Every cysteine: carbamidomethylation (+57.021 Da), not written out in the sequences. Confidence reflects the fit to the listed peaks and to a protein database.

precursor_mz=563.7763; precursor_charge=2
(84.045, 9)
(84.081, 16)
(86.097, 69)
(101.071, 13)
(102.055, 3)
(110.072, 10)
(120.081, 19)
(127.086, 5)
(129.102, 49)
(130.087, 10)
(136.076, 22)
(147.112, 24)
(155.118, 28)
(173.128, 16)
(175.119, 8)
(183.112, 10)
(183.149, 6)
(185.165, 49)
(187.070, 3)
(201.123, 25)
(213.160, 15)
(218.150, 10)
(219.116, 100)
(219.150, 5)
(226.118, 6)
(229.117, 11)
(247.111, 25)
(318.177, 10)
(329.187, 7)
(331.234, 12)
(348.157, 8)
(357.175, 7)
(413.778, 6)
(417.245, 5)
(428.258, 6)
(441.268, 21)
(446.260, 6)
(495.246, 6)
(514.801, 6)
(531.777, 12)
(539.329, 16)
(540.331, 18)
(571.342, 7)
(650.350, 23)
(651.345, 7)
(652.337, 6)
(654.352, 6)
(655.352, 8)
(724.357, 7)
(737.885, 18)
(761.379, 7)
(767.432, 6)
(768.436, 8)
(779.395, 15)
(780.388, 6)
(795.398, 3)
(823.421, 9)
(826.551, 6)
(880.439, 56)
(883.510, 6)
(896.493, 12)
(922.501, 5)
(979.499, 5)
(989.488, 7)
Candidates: {"M(ox)VTEGFDLAK": 0.99}
Modified residues: oxidation on M1 | Chemical formula: C49H79N11O17S | Calculated monoisotopic mass: 1125.5376 Da | Taxon: Nasonia vitripennis
Fragment assignments: immonium E-18 at 84.045, immonium K-17 at 84.081, immonium L/I at 86.097, immonium E at 102.055, immonium F at 120.081, y1-18 at 129.102, y1-17 at 130.087, y1 at 147.112, b2-64 at 183.112, EG internal at 187.070, y2-17 at 201.123, y2 at 218.150, a2 at 219.116, DL internal at 229.117, b2 at 247.111, y3 at 331.234, b3 at 348.157, y4 at 446.260, prec-64^2+ at 531.777, y6 at 650.350, y7-18 at 761.379, y7 at 779.395, y8 at 880.439, y9 at 979.499

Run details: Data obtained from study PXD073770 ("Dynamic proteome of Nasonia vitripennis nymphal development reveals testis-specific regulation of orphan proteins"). Biological source: Nasonia vitripennis. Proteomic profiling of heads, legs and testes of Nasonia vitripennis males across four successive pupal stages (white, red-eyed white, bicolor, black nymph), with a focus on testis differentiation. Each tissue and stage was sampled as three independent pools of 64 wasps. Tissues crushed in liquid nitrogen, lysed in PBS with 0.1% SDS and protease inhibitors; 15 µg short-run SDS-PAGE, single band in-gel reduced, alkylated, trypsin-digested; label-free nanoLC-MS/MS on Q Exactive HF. For digestion, trypsin was used. Acquisition was done on Q Exactive HF.